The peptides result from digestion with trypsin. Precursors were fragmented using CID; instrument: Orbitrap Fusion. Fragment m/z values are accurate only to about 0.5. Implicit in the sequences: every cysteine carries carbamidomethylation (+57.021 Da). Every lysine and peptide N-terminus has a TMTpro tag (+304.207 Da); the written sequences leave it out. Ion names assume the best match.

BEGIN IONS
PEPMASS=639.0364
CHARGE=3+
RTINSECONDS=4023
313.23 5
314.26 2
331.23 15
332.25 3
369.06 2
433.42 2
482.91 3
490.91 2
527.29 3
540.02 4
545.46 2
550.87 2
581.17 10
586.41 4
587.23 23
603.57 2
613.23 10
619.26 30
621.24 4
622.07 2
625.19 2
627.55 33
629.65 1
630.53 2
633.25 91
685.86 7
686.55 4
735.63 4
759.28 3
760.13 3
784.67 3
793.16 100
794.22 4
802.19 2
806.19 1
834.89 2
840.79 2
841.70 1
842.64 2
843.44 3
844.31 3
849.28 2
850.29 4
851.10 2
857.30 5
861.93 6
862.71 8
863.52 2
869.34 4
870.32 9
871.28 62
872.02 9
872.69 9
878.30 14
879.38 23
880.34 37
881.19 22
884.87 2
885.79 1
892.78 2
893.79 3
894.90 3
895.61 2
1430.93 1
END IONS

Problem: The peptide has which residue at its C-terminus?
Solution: The residue is arginine (R).

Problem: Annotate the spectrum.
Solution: y2+ = 331.23; b2++ = 433.42; b3++ = 482.91; b4++ = 540.02; b6++ = 685.86; b7++ = 735.63; b8++ = 793.16; b9++ = 871.28; y2-H2O+ = 313.23; y4-H2O+ = 527.29; b5-NH3++ = 613.23; b9+++ or y9-H2O++ = 581.17; prec-H2O+++ = 633.25

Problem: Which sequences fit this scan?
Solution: {"KQVNYEVDRR": 0.99}

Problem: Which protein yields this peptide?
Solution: Acetyl-CoA carboxylase 1 (ACACA, Q13085), residues 1338 to 1347.

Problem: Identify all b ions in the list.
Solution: b2, b3, b4, b6, b7, b8 and b9.

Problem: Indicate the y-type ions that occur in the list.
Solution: y2.

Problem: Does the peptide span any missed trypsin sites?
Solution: 2 left uncut: after K1 and R9.